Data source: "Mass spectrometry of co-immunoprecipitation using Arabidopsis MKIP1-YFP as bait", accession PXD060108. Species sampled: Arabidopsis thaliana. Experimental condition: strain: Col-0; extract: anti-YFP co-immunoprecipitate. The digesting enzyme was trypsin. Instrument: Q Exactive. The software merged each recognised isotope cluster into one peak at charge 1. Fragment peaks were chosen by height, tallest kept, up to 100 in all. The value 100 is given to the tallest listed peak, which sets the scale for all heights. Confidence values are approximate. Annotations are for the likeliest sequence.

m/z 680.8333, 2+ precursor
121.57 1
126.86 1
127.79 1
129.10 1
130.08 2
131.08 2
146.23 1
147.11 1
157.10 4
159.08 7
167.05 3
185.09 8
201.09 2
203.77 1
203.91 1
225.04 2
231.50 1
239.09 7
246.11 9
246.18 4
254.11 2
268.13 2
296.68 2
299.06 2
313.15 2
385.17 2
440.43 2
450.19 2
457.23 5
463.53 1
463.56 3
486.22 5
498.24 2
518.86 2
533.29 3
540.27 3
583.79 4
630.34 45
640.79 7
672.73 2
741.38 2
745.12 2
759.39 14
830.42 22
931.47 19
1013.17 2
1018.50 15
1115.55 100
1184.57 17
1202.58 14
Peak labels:
mz,ion
1115.55,y10
1184.57,y11-H2O
1202.58,y11
246.11,b3
159.08,b2
131.08,a2
313.15,int(PASG)
Putative IDs: {"TGSWVPASGTNQR": "very weak", "PSTGDDVVVSEQK": "very weak"}
More than one peptide fits the precursor and some of the fragments.
Neutral mass: 1359.652 Da